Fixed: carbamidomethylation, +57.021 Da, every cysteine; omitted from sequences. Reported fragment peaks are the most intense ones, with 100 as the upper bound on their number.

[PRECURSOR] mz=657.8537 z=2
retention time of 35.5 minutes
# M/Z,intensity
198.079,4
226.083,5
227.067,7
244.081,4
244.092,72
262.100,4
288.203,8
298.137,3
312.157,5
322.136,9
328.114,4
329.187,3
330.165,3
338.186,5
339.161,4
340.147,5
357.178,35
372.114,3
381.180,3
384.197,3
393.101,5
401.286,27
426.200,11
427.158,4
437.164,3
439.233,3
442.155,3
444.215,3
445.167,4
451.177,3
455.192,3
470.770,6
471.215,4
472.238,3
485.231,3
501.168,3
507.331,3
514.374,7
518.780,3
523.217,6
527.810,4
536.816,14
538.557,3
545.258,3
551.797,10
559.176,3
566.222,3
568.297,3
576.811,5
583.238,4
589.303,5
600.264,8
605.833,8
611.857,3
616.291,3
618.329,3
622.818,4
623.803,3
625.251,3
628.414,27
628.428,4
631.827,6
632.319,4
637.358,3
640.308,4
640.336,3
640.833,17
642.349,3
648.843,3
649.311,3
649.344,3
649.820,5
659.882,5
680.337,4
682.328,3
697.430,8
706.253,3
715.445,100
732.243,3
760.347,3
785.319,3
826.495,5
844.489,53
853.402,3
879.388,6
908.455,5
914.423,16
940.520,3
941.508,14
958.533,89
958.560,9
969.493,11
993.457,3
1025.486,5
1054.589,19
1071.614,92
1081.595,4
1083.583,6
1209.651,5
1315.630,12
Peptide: DQLNESNILLR
Assignment confidence: confident
Modifications: none
Molecular formula: C55H95N17O20
Monoisotopic mass: 1313.6939 Da
Mass error: -0.8 ppm
Explained intensity: 65%
Measured neutral mass: 1313.693 Da
Order not fixed by the main ion series: D1-Q2, L10-R11
Assigned peaks:
b2-H2O: 226.083
b2-NH3: 227.067
b2: 244.092
y2: 288.203
a3: 329.187
b3-H2O: 339.161
b3-NH3: 340.147
b3: 357.178
y3: 401.286
internal NESN: 445.167
y8-H2O 2+: 470.770
b4: 471.215
y4: 514.374
b5-NH3: 583.238
b5: 600.264
y5: 628.414
precursor-H2O 2+: 648.843
precursor-NH3 2+: 649.344
y6-H2O: 697.430
y6: 715.445
y7: 844.489
b8: 914.423
y8-H2O: 940.520
y8-NH3: 941.508
y8: 958.533
y9-NH3: 1054.589
y9: 1071.614

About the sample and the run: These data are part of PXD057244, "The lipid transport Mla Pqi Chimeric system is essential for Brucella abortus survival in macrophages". Material from Brucella abortus was analysed. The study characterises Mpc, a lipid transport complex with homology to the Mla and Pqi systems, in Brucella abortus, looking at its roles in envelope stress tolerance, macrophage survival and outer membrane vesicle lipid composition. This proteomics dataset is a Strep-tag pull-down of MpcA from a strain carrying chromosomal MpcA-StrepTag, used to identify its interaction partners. Sample details: material: cell lysate; extract: Strep-tag affinity pull-down of MpcA (MagStrep XT beads). The protease used was trypsin. Which instrument? timsTOF Pro.